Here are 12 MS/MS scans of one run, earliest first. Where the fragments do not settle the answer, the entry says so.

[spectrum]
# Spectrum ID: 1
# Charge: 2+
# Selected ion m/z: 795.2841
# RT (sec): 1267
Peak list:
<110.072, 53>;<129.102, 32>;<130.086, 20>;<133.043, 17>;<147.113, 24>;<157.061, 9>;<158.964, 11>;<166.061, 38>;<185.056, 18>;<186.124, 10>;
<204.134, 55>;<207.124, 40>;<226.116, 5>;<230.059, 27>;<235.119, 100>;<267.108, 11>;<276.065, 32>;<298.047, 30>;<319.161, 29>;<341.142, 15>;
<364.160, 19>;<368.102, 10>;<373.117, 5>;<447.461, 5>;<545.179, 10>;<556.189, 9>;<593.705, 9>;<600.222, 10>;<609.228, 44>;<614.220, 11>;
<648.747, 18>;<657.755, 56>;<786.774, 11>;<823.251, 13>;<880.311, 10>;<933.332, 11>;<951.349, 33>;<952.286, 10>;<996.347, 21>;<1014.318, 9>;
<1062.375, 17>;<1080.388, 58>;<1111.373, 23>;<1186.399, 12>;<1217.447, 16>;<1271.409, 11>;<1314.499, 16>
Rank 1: C[+57.0215]DPHEATC[+57.0215]YDDGK with a sodium ion in place of a proton (+21.982 Da) (unlocalised) (good)
Precursor neutral mass: 1588.554 Da
Explained peaks: imm. H at 110.07, y1-H2O at 129.10, y1-NH3 at 130.09, a1 at 133.04, y1 at 147.11, y2-H2O at 186.12, y2 at 204.13, int(PH-CO) at 207.12, int(PH) at 235.12, int(HE) at 267.11, b2 at 276.07, y3 at 319.16, int(PHE) at 364.16, b3 at 373.12, y10-H2O²⁺ at 600.22, y10²⁺ at 609.23, y11-H2O²⁺ at 648.75, y11²⁺ at 657.76, precursor-NH3²⁺ at 786.77, y7 at 880.31, y8-H2O at 933.33, y8 at 951.35, y9-H2O at 1062.38, y9 at 1080.39, y10 at 1217.45, b10 at 1271.41, y11 at 1314.50

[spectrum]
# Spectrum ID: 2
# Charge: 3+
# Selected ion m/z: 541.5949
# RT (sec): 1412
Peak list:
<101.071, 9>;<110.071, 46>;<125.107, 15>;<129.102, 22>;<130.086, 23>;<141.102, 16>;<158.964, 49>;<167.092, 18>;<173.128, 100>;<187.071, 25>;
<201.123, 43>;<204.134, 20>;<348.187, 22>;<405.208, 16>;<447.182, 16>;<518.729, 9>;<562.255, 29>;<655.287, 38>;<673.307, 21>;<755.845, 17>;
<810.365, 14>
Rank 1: no confident match
Precursor neutral mass: 1621.763 Da

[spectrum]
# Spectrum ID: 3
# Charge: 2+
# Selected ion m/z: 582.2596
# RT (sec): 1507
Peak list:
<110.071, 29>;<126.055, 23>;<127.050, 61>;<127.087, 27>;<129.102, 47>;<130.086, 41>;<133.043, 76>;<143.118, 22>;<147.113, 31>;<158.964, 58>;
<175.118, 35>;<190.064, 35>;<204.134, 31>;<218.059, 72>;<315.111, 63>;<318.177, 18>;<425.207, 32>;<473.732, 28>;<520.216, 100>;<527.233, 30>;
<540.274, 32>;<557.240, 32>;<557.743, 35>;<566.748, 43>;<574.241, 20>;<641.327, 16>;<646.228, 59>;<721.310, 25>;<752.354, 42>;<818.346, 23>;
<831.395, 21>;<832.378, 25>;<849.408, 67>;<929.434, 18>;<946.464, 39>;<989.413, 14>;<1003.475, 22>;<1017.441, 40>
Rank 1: C[+57.0215]GPPPDISNGK with a sodium ion in place of a proton (+21.982 Da) (unlocalised) (good)
Precursor neutral mass: 1162.505 Da
Explained peaks: y1-H2O at 129.10, y1-NH3 at 130.09, a1 at 133.04, y1 at 147.11, a2 at 190.06, y2 at 204.13, b2 at 218.06, b3 at 315.11, y3 at 318.18, y8²⁺ at 425.21, y9²⁺ at 473.73, b6 at 646.23, y7 at 752.35, y8-H2O at 831.40, y8-NH3 at 832.38, y8 at 849.41, y9-NH3 at 929.43, y9 at 946.46, y10 at 1003.48

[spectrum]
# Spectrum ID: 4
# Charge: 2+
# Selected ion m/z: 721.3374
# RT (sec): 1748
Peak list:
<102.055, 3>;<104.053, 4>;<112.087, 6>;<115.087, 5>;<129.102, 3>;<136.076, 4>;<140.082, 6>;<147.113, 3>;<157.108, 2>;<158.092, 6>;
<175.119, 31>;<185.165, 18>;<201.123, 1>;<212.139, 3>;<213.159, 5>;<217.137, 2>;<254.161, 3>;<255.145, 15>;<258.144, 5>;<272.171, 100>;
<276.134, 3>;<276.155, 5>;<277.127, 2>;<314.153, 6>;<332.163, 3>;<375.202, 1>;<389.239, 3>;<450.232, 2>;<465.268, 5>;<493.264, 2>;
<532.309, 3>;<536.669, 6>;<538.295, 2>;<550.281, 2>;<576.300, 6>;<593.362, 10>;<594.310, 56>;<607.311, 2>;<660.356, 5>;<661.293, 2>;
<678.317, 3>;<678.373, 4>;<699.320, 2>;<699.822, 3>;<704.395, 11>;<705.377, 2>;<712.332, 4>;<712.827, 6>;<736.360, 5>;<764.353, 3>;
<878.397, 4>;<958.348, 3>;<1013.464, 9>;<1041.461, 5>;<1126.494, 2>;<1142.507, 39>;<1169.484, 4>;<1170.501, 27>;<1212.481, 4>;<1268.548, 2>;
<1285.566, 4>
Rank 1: VITNANENYEPR, carrying a sodium ion in place of a proton (+21.982 Da) at an undetermined site (good)
Precursor neutral mass: 1440.660 Da
Explained peaks: imm. E at 102.06, imm. R-NH3 at 112.09, imm. Y at 136.08, y1-H2O at 157.11, y1-NH3 at 158.09, y1 at 175.12, a2 at 185.17, b2 at 213.16, y2-H2O at 254.16, y2-NH3 at 255.15, y2 at 272.17, y5-NH3 at 661.29, y5 at 678.32, precursor-H2O²⁺ at 712.33, precursor-NH3²⁺ at 712.83, a7 at 736.36, b7 at 764.35, b8 at 878.40, a9 at 1013.46, b9 at 1041.46, a10 at 1142.51, b10 at 1170.50, y10-NH3 at 1212.48

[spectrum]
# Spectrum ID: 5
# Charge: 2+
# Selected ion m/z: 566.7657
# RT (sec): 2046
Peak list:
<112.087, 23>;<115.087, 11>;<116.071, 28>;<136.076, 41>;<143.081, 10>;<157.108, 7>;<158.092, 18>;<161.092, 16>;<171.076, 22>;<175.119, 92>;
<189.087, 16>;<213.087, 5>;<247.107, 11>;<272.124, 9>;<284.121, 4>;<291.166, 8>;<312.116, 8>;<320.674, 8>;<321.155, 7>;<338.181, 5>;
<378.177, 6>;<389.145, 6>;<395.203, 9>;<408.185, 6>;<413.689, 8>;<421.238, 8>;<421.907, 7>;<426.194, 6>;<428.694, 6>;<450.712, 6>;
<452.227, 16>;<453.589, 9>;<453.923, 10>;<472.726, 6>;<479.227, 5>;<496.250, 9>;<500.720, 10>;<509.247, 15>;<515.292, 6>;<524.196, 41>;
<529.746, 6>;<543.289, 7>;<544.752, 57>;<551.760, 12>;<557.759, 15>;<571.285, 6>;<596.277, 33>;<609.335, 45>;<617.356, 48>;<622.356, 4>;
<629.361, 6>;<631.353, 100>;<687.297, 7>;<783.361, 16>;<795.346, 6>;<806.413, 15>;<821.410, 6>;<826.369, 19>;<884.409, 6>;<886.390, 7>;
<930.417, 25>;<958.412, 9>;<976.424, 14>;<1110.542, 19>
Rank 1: unknown
Precursor neutral mass: 1131.517 Da

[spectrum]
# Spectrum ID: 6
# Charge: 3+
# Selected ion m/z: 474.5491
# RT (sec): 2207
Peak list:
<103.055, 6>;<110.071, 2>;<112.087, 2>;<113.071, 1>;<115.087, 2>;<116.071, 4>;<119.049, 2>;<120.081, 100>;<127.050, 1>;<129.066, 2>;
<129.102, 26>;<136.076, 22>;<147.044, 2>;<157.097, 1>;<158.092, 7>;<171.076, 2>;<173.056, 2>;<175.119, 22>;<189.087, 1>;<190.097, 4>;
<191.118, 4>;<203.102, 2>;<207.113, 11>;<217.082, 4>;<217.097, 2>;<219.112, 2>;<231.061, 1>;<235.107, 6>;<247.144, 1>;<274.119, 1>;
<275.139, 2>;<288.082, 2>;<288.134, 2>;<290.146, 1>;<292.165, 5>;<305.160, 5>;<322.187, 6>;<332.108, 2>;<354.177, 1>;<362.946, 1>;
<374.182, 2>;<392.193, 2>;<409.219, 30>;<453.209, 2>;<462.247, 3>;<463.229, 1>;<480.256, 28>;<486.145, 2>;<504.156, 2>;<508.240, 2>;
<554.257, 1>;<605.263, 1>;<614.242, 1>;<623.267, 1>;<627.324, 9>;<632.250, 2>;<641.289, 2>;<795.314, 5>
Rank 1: YKTDN[+0.9840]GDFASFR (firm)
PTMs: deamidation on N5; Molecular formula: C63H88N16O22; Precursor neutral mass: 1420.625 Da
Explained peaks: imm. R-NH3 at 112.09, imm. F at 120.08, imm. Y at 136.08, y1-NH3 at 158.09, int(N[+0.9840]G) at 173.06, y1 at 175.12, int(TD-CO) at 189.09, int(FA-CO) at 191.12, int(SF-CO) at 207.11, int(TD) at 217.08, int(SF-H2O) at 217.10, int(FA) at 219.11, int(DN[+0.9840]) at 231.06, int(SF) at 235.11, b2-NH3 at 275.14, int(DN[+0.9840]G) at 288.08, b2 at 292.17, y2-NH3 at 305.16, y2 at 322.19, int(TDN[+0.9840]) at 332.11, y3-NH3 at 392.19, y3 at 409.22, y4-H2O at 462.25, y4-NH3 at 463.23, y4 at 480.26, b4 at 508.24, b5 at 623.27, y5 at 627.32, b7 at 795.31

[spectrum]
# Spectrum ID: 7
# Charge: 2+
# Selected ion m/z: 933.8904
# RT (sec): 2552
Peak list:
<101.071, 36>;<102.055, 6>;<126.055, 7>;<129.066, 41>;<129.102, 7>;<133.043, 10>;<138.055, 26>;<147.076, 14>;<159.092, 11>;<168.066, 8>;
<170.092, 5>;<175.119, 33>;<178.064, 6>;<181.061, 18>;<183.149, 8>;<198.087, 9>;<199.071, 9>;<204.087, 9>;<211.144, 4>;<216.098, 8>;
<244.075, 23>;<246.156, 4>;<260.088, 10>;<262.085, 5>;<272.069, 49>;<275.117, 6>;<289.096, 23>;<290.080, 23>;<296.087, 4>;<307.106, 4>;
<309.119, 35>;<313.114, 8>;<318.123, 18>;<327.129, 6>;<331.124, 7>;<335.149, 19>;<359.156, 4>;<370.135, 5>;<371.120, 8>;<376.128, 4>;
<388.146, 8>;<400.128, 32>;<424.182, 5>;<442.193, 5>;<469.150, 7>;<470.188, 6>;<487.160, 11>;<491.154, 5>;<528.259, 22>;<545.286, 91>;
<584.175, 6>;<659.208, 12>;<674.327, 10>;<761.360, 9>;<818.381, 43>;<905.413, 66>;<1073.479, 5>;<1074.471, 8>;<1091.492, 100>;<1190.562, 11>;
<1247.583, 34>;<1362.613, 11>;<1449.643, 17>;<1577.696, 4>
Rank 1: EC[+57.0215]QSN[+0.9840]GVWSGSEPIC[+57.0215]R (firm)
PTMs: carbamidomethylation on C2, deamidation on N5 and carbamidomethylation on C15; Molecular formula: C75H115N23O29S2; Precursor neutral mass: 1865.766 Da
Explained peaks: imm. Q at 101.07, a1 at 102.06, imm. C(cam) at 133.04, imm. W at 159.09, y1 at 175.12, int(PI-CO) at 183.15, int(QS-H2O) at 198.09, int(PI) at 211.14, int(QS) at 216.10, int(SN[+0.9840]G) at 260.09, a2 at 262.09, b2-H2O at 272.07, int(C[+57.0215]Q) at 289.10, b2 at 290.08, int(QSN[+0.9840]-H2O) at 313.11, y2-NH3 at 318.12, int(QSN[+0.9840]) at 331.12, y2 at 335.15, int(SN[+0.9840]GV) at 359.16, int(C[+57.0215]QS) at 376.13, int(QSN[+0.9840]G) at 388.15, b3-H2O at 400.13, b4-H2O at 487.16, int(C[+57.0215]QSN[+0.9840]) at 491.15, y4-NH3 at 528.26, y4 at 545.29, b6-H2O at 659.21, y5 at 674.33, y6 at 761.36, y7 at 818.38, y8 at 905.41, y9-H2O at 1073.48, y9-NH3 at 1074.47, y9 at 1091.49, y10 at 1190.56, y11 at 1247.58, y12 at 1362.61, y13 at 1449.64, y14 at 1577.70

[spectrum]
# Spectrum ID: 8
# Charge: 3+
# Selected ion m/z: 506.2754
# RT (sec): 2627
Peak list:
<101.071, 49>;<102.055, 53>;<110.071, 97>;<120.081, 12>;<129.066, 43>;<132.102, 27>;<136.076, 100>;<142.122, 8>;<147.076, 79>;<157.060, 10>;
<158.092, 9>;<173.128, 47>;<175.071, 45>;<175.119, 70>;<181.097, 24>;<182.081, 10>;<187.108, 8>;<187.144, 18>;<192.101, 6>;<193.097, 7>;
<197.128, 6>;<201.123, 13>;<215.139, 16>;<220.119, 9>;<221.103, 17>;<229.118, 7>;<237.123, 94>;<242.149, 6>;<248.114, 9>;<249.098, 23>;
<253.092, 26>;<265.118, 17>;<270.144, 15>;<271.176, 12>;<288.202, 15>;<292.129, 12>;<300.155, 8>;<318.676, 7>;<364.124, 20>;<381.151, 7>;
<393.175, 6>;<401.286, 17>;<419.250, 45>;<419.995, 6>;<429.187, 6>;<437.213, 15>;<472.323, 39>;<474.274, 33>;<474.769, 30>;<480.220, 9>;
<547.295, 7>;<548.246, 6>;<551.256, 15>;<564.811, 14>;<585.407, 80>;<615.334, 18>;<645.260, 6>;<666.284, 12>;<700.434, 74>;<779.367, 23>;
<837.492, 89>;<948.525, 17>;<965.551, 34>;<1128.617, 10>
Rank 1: SSITYQHDLALLR (firm)
PTMs: none; Molecular formula: C67H109N19O21; Precursor neutral mass: 1515.804 Da
Explained peaks: imm. Q at 101.07, imm. H at 110.07, imm. Y at 136.08, a2 at 147.08, b2-H2O at 157.06, y1-NH3 at 158.09, int(SI-CO) at 173.13, b2 at 175.07, y1 at 175.12, int(IT-CO) at 187.14, int(IT-H2O) at 197.13, int(SI) at 201.12, int(IT) at 215.14, int(DL) at 229.12, int(TY-CO) at 237.12, int(HD) at 253.09, int(TY) at 265.12, b3-H2O at 270.14, y2-NH3 at 271.18, y2 at 288.20, int(YQ) at 292.13, int(DLA) at 300.16, int(QHD) at 381.15, int(TYQ) at 393.18, y3 at 401.29, y7²⁺ at 419.25, int(YQH) at 429.19, int(HDLA) at 437.21, y4 at 472.32, y8-H2O²⁺ at 474.27, y8-NH3²⁺ at 474.77, y9²⁺ at 564.81, y5 at 585.41, y10²⁺ at 615.33, y6 at 700.43, y7 at 837.49, y8-NH3 at 948.53, y8 at 965.55, y9 at 1128.62

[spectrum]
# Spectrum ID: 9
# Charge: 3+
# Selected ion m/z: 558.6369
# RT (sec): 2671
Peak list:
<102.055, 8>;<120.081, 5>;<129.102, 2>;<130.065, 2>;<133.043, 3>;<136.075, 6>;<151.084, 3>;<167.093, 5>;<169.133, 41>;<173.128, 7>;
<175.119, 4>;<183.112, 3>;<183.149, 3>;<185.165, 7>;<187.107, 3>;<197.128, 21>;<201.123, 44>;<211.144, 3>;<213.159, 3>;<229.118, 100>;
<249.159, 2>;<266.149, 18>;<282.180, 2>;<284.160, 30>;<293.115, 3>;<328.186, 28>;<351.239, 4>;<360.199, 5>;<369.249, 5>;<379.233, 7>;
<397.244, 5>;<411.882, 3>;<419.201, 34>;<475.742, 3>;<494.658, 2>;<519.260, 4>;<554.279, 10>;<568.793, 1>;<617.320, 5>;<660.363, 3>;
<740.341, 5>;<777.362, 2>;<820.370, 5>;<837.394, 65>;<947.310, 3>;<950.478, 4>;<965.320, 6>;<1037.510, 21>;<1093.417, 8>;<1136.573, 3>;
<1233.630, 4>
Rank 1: VEVLPVSLPGEH[+57.0215]GQR (fair)
Precursor neutral mass: 1672.889 Da
Explained peaks: imm. E at 102.06, int(PV-CO) at 169.13, y1 at 175.12, int(LP-CO) at 183.15, int(VL-CO) at 185.17, int(VS) at 187.11, int(PV) at 197.13, a2 at 201.12, int(LP) at 211.14, int(VL) at 213.16, b2 at 229.12, int(PVS-H2O) at 266.15, int(PVS) at 284.16, b3 at 328.19, y3 at 360.20, int(LPVS) at 397.24, y7²⁺ at 419.20, y8²⁺ at 475.74, y9²⁺ at 519.26, y4 at 554.28, y10²⁺ at 568.79, y11²⁺ at 617.32, y6 at 740.34, y7-NH3 at 820.37, y7 at 837.39, y8 at 950.48, y9 at 1037.51, y10 at 1136.57, y11 at 1233.63

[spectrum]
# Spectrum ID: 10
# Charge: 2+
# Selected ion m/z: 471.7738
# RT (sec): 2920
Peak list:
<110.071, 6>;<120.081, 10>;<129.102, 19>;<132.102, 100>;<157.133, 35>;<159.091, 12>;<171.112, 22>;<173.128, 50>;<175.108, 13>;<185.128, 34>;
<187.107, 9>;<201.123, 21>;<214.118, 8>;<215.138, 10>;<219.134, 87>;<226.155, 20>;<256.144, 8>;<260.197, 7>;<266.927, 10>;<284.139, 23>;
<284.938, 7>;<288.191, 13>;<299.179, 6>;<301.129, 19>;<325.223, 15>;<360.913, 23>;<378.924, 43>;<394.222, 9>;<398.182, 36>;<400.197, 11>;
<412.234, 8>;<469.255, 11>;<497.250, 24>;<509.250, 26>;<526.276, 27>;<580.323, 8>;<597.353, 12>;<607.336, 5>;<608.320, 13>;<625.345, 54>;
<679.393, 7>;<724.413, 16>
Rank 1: KPWNVVSL (firm)
PTMs: none; Molecular formula: C45H71N11O11; Precursor neutral mass: 941.533 Da
Explained peaks: y1 at 132.10, imm. W at 159.09, int(VS) at 187.11, y2-H2O at 201.12, int(NV) at 214.12, y2 at 219.13, b2 at 226.16, int(PW-CO) at 256.14, int(PW) at 284.14, int(WN) at 301.13, b3-H2O at 394.22, int(PWN) at 398.18, int(WNV) at 400.20, b3 at 412.23, int(PWNV) at 497.25, b4-NH3 at 509.25, b4 at 526.28, a5 at 597.35, b5-H2O at 607.34, b5-NH3 at 608.32, b5 at 625.35, b6 at 724.41

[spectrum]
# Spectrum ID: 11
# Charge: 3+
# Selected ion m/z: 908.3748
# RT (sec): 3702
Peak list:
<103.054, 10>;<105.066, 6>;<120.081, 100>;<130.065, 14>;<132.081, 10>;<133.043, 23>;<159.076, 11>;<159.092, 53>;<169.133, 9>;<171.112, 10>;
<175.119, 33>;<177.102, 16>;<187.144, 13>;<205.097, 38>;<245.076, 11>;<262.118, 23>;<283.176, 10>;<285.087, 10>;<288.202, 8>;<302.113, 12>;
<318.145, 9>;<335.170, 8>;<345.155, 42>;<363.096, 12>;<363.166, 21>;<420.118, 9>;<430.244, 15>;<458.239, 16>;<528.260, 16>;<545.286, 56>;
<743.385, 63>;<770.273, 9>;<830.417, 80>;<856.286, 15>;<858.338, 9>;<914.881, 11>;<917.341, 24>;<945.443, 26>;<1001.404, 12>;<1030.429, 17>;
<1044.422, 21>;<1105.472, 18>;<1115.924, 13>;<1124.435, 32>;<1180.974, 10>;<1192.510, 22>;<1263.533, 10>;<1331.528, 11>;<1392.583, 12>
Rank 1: FGGTIC[+57.0215]SGDIWDEASC[+57.0215]DSPTPC[+57.0215]LR and a sodium ion in place of a proton (+21.982 Da), position not fixed by the fragments (good)
Precursor neutral mass: 2722.103 Da
Explained peaks: imm. F at 120.08, imm. C(cam) at 133.04, int(GT) at 159.08, imm. W at 159.09, y1 at 175.12, a2 at 177.10, b2 at 205.10, b3 at 262.12, y2 at 288.20, a4 at 335.17, b4-H2O at 345.16, int(SC[+57.0215]D) at 363.10, b4 at 363.17, int(C[+57.0215]SGD) at 420.12, b5-H2O at 458.24, y4-NH3 at 528.26, y4 at 545.29, y6 at 743.39, y7 at 830.42, y14²⁺ at 858.34, y15²⁺ at 914.88, y8 at 945.44, y18²⁺ at 1044.42, y9 at 1105.47, y19-NH3²⁺ at 1115.92, y19²⁺ at 1124.44, y20²⁺ at 1180.97, y10 at 1192.51, y11 at 1263.53, b12 at 1331.53, y12 at 1392.58

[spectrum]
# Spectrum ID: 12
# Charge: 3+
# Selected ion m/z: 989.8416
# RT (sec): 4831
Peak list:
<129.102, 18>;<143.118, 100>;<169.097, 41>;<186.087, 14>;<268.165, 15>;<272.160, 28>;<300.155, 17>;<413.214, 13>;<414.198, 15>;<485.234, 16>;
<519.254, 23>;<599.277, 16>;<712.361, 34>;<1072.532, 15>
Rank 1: [+57.0215]-IENANLIPAVPDDKFQDLLDAVWADK (tentative)
Precursor neutral mass: 2966.503 Da
Explained peaks: y1-H2O at 129.10, a1 at 143.12, int(PA) at 169.10, int(NA) at 186.09, int(PAV) at 268.17, a2 at 272.16, b2 at 300.16, int(NANL) at 413.21, b3 at 414.20, b4 at 485.23, y4 at 519.25, b5 at 599.28, b6 at 712.36

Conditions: The biological source of the sample is Mus musculus. The sample: strain: CD1; material: plasma; extract: heparin-bound fraction; health: normal pancreas. Proteolysis was carried out with trypsin. Instrument of acquisition: Q Exactive.